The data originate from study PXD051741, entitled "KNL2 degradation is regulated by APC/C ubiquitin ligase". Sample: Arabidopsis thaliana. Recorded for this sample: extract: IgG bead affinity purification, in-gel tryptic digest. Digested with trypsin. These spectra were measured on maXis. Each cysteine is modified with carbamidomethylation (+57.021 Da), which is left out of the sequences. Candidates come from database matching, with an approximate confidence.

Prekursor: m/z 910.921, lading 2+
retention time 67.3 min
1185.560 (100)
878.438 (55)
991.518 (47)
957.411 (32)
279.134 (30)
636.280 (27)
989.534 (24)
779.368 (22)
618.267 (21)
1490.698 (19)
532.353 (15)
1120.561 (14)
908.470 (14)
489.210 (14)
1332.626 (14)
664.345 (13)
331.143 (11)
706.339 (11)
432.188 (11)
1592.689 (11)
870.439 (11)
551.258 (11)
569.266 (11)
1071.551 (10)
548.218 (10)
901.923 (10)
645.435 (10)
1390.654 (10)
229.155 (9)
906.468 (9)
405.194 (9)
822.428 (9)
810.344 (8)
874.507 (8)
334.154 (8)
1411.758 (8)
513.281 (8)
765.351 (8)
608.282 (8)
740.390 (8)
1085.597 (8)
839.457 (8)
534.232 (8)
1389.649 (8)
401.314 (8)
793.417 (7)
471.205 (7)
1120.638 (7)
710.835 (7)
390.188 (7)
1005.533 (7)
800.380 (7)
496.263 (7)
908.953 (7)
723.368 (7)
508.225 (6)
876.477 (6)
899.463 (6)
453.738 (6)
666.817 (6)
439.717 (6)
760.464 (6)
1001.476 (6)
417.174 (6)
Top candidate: MAQTGFPSMDLEHFPI - 99%
PTMs: none; Molecular formula: C82H121N19O24S2; Share of listed intensity explained: 36%; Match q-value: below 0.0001
Fragment assignments: y(2) = 229.155; y(4) = 513.281; y(7) = 870.439; y(8) = 1001.476; y(10) = 1185.560; y(11) = 1332.626; y(11)²⁺ = 666.817; y(12) = 1389.649; y(13) = 1490.698; b(3) = 331.143; b(4) = 432.188; b(5) = 489.210; b(6) = 636.280; b(14) = 1592.689; b(5)-H2O = 471.205; b(6)-H2O = 618.267; a(6) = 608.282; p-H2O²⁺ = 901.923; y(12) 13C = 1390.654